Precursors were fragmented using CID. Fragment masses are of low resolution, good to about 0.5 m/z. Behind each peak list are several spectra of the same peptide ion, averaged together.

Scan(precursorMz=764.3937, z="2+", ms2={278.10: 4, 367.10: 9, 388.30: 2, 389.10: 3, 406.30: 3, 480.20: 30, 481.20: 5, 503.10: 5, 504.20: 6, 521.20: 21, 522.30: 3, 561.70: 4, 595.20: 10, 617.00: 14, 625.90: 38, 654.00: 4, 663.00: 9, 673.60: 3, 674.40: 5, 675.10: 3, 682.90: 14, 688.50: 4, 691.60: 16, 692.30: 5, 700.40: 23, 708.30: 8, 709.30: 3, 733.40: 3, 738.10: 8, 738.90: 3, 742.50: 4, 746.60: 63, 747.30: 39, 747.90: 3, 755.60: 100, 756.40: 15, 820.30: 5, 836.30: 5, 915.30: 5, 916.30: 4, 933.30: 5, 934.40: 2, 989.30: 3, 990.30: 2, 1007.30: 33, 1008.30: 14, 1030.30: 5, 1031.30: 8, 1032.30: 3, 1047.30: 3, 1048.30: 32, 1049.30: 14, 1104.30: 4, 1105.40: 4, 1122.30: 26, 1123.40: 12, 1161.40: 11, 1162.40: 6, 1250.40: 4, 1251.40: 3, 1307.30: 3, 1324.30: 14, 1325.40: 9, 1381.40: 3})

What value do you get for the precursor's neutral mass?
In daltons, 1526.773, from (m/z − 1.00728) × 2.

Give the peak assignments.
278.10	b2
367.10	y3
389.10	b3-NH3
480.20	y4
481.20	y4 isotope
503.10	b4-H2O
521.20	b4
522.30	b4 isotope
561.70	y10++
595.20	y5
625.90	y11++
663.00	b11++
675.10	b6-NH3
682.90	y12++
692.30	b6
708.30	y6
709.30	y6 isotope
755.60	p-H2O++
820.30	b7
836.30	y7
915.30	b8-H2O
989.30	y9-H2O
1007.30	y9
1008.30	y9 isotope
1030.30	b9-H2O
1031.30	b9-NH3
1032.30	b9-NH3 isotope
1048.30	b9
1049.30	b9 isotope
1104.30	y10-H2O
1122.30	y10
1123.40	y10 isotope
1161.40	b10
1162.40	b10 isotope
1250.40	y11
1251.40	y11 isotope
1324.30	b11
1325.40	b11 isotope
1381.40	b12

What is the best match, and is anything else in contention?
- YNKDGNKLDLYGK, very high, 99%

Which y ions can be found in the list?
y3, y4, y5, y6, y7, y9, y10, y11 and y12.

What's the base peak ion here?
Ion p-H2O++ is the peak at m/z 755.60: the whole peptide after loss of water.

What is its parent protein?
Protein YddL (yddL, P77519), residues 25 to 37 (not unique: other genes encoding it, 3).

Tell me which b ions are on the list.
b2, b4, b6, b7, b9, b10, b11 and b12.